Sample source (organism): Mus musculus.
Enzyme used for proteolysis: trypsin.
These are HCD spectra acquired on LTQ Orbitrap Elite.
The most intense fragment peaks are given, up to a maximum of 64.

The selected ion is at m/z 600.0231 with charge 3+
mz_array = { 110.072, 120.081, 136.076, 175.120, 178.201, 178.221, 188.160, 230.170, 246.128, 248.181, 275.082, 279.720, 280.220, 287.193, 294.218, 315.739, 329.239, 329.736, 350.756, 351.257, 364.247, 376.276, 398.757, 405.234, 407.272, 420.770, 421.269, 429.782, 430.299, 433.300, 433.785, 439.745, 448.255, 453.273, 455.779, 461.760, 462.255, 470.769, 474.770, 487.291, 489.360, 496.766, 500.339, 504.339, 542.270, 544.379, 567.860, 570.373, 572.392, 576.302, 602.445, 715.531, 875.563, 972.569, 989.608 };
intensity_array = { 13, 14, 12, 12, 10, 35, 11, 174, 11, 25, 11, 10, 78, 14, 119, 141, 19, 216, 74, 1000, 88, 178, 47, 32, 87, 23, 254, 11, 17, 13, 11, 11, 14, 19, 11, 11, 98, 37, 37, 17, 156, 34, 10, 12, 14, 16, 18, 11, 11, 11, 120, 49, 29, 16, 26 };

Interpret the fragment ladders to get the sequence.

The precursor, m/z 600.0231 with charge state 3+, has neutral mass 1797.047 Da.

Starting from water plus a proton (19.018), the y series reads from the C-terminus:
y1 376.276: +357.258 = K(+229.16)
y2 489.360: +113.084 = L/I
y3 602.445: +113.085 = L/I
y4 715.531: +113.086 = L/I
y5 875.563: +160.032 = C(+57.02)
y6 989.608: +114.045 = N
Delta (MH+ - last y): 808.45 = unidentified residues

Result: {808.45}NC(cam)LLLK(tmt), incomplete where a mass is shown. Mass does not tell L from I, so L stands for either.

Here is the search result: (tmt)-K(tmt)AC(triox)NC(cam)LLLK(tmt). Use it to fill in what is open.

Gap 808.45 -> (tmt)-K(tmt)AC(triox) (808.452)
Whole peptide: calculated 1797.046 Da, measured 1797.047.

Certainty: fairly confident, 90%
Ions assigned:
- b2(2+), 329.736
- y1, 376.276
- cleaved tag, 230.170
- y2, 489.360
- y3, 602.445
- b1(2+), 294.218
- b4(2+), 462.255
- y4, 715.531
- b3(2+), 405.234
- y5, 875.563
- y6, 989.608
- y6-NH3, 972.569
- b5(2+), 542.270